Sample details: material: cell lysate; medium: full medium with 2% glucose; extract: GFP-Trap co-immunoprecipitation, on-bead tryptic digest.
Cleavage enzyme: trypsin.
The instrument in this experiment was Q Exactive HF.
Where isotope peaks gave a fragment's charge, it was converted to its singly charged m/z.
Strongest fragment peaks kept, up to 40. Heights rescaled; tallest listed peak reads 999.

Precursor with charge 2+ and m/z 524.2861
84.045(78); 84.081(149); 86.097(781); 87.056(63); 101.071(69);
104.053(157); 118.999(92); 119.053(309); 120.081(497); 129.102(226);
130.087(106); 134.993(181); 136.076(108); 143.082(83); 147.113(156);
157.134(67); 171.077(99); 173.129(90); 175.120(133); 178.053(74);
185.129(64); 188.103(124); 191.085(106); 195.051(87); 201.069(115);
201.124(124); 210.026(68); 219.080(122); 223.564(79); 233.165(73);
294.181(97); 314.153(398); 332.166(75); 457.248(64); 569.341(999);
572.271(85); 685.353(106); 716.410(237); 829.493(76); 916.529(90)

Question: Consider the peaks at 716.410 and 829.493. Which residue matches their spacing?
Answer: The spacing of 113.083 matches leucine or isoleucine (L/I), whose residue mass is 113.084.

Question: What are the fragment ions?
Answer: 86.097: immonium L/I, 104.053: immonium M, 120.081: immonium F, 173.129: internal-SL-28, 175.120: y1, 191.085: a2, 201.069: b2-18, 201.124: internal-SL, 219.080: b2, 314.153: b3-18, 332.166: b3, 569.341: y5, 716.410: y6, 829.493: y7, 916.529: y8

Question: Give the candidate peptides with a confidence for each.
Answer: {"MSLFPLSPR": "very high"}